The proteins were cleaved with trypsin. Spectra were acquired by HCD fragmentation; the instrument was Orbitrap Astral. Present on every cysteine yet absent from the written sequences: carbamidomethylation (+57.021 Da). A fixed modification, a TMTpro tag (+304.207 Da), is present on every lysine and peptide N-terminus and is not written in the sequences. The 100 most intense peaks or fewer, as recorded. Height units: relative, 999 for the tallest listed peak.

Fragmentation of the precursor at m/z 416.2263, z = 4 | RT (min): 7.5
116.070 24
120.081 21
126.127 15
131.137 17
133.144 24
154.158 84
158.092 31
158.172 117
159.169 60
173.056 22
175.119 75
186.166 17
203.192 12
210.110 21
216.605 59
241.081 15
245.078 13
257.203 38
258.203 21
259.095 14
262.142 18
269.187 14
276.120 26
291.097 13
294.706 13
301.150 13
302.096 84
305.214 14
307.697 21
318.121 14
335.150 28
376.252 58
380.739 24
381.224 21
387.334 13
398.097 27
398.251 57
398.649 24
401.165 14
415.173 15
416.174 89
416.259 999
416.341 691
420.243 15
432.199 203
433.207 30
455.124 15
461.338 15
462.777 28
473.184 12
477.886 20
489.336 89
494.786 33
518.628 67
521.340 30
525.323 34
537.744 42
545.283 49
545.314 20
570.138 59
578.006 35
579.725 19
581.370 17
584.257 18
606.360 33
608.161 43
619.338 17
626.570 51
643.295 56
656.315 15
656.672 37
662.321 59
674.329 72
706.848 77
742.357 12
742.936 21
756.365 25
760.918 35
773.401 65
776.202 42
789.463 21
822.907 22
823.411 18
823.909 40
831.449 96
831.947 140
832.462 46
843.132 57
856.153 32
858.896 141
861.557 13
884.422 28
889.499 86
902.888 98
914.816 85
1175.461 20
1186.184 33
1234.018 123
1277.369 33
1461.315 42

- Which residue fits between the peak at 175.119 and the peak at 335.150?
  Between the peaks lies a gap of 160.031, matching cysteine (C) with carbamidomethylation, for which the residue mass is 160.031.

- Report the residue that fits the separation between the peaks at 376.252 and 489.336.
  Gap 113.084: leucine or isoleucine (L/I), residue mass 113.084.

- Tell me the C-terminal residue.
  R, arginine.

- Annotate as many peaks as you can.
  126.127 tag reporter, 131.137 tag reporter, 133.144 tag reporter, 158.092 y1-NH3, 175.119 y1, 216.605 y3^2+, 302.096 int GDE, 305.214 tag ion, 318.121 y2-NH3, 335.150 y2, 376.252 b1, 401.165 int VGDE, 432.199 y3, 433.207 y3 iso1, 461.338 a2, 489.336 b2, 537.744 y9^2+, 545.283 y4, 656.315 y5-H2O, 674.329 y5, 756.365 y6-NH3, 773.401 y6, 831.449 parent^2+, 831.947 parent^2+ iso1, 884.422 y7-H2O, 889.499 b6

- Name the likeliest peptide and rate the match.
  ALVGDEVELPCR (secure)

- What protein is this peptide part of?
  Myelin-oligodendrocyte glycoprotein (MOG, Q16653), residues 43 to 54.

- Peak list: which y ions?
  y1, y2, y3, y4, y5, y6 and y9.

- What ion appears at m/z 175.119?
  The ion observed at m/z 175.119 is y1. It represents the last residue (R), charge 1+.

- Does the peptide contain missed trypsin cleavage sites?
  There are none.